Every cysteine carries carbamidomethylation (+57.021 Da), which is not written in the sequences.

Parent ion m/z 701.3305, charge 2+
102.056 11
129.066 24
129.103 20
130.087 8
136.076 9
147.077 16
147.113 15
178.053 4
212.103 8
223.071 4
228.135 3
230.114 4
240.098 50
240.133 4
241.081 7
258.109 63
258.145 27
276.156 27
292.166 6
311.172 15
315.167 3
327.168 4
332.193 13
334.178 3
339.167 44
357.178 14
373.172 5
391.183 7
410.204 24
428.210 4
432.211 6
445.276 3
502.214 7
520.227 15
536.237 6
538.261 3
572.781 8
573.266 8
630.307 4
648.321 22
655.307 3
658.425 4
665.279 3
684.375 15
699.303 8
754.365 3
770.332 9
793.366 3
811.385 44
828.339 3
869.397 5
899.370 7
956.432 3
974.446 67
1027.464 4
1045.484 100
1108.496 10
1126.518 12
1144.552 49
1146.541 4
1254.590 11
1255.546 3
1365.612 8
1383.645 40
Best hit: EQVAYYKEDEK
Match probability: 99%
PTMs: none
Formula: C62H92N14O23
Error: +0.3 ppm
Order not fixed by the main ion series: E1-Q2
Annotated peaks:
147.113  y1
276.156  y2
391.183  y3
520.227  y4
648.321  y5
811.385  y6
974.446  y7
1045.484  y8
1144.552  y9
572.781  y9^2
258.109  b2
357.178  b3
428.210  b4
1255.546  b10
129.103  y1-H2O
130.087  y1-NH3
258.145  y2-H2O
373.172  y3-H2O
502.214  y4-H2O
630.307  y5-H2O
793.366  y6-H2O
956.432  y7-H2O
240.098  b2-H2O
241.081  b2-NH3
339.167  b3-H2O
410.204  b4-H2O
573.266  b5-H2O
1108.496  b9-H2O
102.056  a1
230.114  a2
228.135  int QV
292.166  int YK
334.178  int VAY
536.237  int YKED
136.076  immonium Y

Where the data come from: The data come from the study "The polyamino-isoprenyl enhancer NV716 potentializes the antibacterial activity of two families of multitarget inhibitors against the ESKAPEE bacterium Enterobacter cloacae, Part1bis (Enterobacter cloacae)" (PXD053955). The sample comes from Enterobacter cloacae. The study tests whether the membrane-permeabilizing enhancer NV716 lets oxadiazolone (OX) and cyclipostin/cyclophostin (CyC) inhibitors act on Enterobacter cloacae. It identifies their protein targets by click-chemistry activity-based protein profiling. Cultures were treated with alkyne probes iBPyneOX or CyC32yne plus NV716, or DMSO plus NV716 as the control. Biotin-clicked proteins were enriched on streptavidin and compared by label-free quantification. Conditions of this sample: strain: ATCC 23355; material: cell lysate; extract: streptavidin enrichment of click-labelled proteins. The digest was prepared with trypsin. Instrument of acquisition: Q Exactive Plus. Charge deconvolution was applied to those fragments whose charge was readable.